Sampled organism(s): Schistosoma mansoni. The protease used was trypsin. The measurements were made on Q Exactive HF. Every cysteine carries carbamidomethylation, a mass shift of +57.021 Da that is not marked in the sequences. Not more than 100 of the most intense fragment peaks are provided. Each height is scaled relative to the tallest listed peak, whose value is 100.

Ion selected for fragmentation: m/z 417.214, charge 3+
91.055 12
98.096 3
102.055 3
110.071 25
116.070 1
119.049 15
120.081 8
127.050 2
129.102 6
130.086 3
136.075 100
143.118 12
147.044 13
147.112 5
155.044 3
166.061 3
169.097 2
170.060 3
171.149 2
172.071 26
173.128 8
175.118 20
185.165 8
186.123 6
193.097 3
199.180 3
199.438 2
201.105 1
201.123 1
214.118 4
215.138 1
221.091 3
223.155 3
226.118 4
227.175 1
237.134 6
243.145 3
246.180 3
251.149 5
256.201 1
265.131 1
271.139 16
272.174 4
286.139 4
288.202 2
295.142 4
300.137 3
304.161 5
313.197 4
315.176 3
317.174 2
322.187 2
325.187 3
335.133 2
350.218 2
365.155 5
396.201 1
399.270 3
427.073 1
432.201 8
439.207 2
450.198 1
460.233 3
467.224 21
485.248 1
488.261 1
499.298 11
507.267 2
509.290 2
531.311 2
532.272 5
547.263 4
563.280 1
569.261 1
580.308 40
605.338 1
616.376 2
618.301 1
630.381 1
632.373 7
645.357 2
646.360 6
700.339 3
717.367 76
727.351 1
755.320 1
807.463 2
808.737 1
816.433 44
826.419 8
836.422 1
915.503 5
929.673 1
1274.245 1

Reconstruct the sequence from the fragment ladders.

The precursor has m/z 417.214 and charge 3+, which gives a neutral mass of 1248.620 Da.

From the C-terminus, the y series, with water plus one proton (19.018) as its origin:
y1 175.118: +156.100 = R
y2 304.161: +129.043 = E
y3 467.224: +163.063 = Y
y4 580.308: +113.084 = L/I
y5 717.367: +137.059 = H
y6 816.433: +99.066 = V
y7 915.503: +99.070 = V
The whole peptide (MH+) lies 334.12 above the last y ion, matching a stretch that the mass alone does not identify

b series | from N-terminus | start H+ (1.007):
b2 221.091: +220.084 = possibly G + Y
b3 335.133: +114.042 = N

Partial sequence: [gap 220.084]NVVHLYER. Each L may be isoleucine.

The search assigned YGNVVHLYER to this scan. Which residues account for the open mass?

220.084 Da is YG, whose residues add up to 220.085.
The whole peptide comes to 1248.625 Da, against 1248.620 measured.

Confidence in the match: near certain
Peak annotations:
175.12 → y1 +R
304.16 → y2 +E
467.22 → y3 +Y
580.31 → y4 +L
717.37 → y5 +H
816.43 → y6 +V
915.50 → y7 +V
221.09 → b2 +YG
335.13 → b3 +N
450.20 → y3-NH3
563.28 → y4-NH3
700.34 → y5-NH3
193.10 → a2
172.07 → internal-GN
186.12 → internal-NV-CO
214.12 → internal-NV
223.16 → internal-HL-CO
237.13 → internal-VH
251.15 → internal-HL
271.14 → internal-GNV
350.22 → internal-VHL
102.06 → imm. E
110.07 → imm. H
136.08 → imm. Y
Probably mixed in: RGVM[Oxidation]SAVDAVVK, 3+, precursor 416.56. Ions: y1 147.11, y2 246.18, b3 313.20, b4 460.23, y5 531.31, b5 547.26, b6 618.30, y6 630.38